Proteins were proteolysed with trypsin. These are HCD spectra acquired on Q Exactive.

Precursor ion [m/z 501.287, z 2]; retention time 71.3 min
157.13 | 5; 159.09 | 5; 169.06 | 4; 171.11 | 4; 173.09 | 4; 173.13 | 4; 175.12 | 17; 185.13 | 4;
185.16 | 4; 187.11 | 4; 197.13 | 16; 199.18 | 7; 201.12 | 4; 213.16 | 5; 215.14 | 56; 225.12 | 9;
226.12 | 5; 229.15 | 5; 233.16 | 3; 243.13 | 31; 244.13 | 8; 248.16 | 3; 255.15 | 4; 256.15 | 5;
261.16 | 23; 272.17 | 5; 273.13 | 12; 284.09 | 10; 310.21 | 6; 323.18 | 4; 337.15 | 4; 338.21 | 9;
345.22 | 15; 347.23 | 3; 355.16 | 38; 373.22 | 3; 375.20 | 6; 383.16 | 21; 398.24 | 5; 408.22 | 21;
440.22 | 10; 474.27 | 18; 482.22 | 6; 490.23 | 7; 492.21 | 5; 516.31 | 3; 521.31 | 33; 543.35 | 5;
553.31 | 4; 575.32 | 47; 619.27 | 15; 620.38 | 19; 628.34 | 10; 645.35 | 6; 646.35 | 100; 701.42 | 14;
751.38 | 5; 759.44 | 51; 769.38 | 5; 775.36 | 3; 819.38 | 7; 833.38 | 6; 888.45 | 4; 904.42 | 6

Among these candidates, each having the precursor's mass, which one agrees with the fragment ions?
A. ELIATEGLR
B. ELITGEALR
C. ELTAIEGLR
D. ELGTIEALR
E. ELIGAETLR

Selected: A, ELIATEGLR. Matched b and y fragment ions: 7 for A, 4 for B, 5 for C, 3 for D and 4 for E.

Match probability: 99%
Fragment ions: 175.12: y1 | 345.22: y3 | 474.27: y4 | 575.32: y5 | 646.35: y6 | 759.44: y7 | 243.13: b2 | 628.34: y6-H2O | 225.12: b2-H2O | 338.21: b3-H2O | 215.14: a2 | 157.13: int. IA-CO | 171.11: int. GL | 173.09: int. AT | 185.13: int. IA